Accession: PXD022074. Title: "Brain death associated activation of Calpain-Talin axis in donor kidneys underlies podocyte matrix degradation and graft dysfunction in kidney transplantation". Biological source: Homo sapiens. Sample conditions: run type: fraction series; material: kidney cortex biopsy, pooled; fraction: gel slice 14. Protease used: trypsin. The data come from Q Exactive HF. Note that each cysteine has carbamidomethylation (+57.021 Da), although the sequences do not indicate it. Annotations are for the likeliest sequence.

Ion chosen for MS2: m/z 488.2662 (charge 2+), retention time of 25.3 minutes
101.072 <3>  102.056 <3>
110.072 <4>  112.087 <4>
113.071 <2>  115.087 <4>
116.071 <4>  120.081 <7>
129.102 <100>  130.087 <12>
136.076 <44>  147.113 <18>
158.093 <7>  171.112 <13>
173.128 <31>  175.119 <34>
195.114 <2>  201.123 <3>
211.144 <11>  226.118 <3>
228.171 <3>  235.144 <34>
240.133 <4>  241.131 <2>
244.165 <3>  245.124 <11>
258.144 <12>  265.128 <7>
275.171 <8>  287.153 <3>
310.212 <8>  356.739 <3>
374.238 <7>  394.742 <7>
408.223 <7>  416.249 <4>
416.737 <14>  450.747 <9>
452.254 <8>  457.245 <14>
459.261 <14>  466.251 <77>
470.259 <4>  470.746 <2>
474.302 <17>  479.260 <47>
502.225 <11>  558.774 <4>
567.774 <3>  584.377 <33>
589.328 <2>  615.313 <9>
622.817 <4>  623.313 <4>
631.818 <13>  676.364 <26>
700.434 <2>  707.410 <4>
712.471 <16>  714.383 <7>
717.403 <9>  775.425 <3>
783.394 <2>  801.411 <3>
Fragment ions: 175.119 [y1 +R], 474.302 [y4 +IVS], 589.328 [y5 +D], 676.364 [y6 +S], 416.737 [y7^2 +R], 502.225 [b4], 615.313 [b5 +I], 714.383 [b6 +V], 801.411 [b7 +S], 158.093 [y1-NH3], 245.124 [y2-NH3], 408.223 [y7-NH3^2], 783.394 [b7-H2O], 116.071 [a1], 479.260 [parent-H2O^2], 112.087 [imm. R-NH3]
First choice: [Acetyl]-TRSDIVSR
Reliability: 75%
Close rivals: -